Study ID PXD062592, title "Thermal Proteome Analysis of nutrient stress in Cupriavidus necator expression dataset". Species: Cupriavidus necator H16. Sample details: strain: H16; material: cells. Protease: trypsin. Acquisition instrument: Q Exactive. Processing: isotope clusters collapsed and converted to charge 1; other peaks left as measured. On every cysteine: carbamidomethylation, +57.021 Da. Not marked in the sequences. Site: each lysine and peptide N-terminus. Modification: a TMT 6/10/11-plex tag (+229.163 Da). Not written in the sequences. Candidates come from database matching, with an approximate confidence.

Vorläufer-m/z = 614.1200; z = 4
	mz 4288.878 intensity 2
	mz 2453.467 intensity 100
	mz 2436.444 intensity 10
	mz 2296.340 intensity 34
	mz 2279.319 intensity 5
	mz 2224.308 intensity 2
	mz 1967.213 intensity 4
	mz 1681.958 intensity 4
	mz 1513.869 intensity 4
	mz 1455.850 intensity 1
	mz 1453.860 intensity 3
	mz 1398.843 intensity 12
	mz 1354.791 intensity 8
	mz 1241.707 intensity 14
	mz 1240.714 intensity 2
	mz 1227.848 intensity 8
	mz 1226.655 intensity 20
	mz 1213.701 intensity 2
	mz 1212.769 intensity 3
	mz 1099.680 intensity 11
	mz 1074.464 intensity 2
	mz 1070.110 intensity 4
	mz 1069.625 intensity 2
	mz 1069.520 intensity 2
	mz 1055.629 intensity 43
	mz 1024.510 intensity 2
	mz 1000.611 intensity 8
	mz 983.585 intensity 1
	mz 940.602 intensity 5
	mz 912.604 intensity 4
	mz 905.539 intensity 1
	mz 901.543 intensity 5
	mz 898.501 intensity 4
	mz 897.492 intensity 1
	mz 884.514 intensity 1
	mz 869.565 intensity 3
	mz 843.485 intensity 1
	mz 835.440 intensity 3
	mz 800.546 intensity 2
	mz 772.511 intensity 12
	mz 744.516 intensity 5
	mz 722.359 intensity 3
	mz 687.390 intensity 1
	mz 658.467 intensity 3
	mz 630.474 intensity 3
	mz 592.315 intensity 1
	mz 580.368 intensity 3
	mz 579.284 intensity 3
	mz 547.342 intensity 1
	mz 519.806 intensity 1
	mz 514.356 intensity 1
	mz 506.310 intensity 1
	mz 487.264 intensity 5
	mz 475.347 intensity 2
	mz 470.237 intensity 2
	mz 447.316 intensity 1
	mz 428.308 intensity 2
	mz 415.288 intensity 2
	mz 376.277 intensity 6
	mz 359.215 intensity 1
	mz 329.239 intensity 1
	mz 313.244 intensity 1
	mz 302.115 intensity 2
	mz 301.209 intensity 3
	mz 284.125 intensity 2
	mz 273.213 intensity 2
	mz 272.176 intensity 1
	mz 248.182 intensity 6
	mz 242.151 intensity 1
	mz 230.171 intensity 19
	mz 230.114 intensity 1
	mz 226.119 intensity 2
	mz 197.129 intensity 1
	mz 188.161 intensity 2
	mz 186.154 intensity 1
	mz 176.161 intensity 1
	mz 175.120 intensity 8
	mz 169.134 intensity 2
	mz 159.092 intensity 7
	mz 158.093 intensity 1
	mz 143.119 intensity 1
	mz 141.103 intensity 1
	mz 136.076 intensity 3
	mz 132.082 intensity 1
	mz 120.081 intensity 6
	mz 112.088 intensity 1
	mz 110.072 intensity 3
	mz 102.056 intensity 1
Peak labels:
112.088  Imm-R-NH3
158.093  y1-NH3
159.092  Imm-W
175.120  y1
230.171  whole tag
273.213  a1
284.125  internal PAD
301.209  b1
470.237  y4-NH3
487.264  y4
514.356  internal VGK
519.806  b6-NH3++
630.474  a2
658.467  b2
744.516  a3
772.511  b3
869.565  b4
884.514  y6-NH3
898.501  y14++
901.543  y6
912.604  a5
940.602  b5
983.585  y7-NH3
1000.611  y7
1055.629  b6
1099.680  y8
1212.769  y9
1241.707  b7
1354.791  b8
1398.843  y10
1453.860  b9
1513.869  y11
1681.958  y13
1967.213  b12
2453.467  parent
Ranked matches: {"AKNPADWIVVGKPQSR": 0.99}
Mods: only the fixed ones | Error: -0.6 ppm | Explained intensity: 64% | Bonds covered: 12 of 15 | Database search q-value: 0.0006 | From protein: ABC-type transporter, periplasmic component: PAAT family (H16_A0472, Q0KEE9) | Residues: 213-228 | Species: Cupriavidus necator | Observed mass: 2452.451 Da | Residues whose order the peaks leave open: G11-K12, P13-S15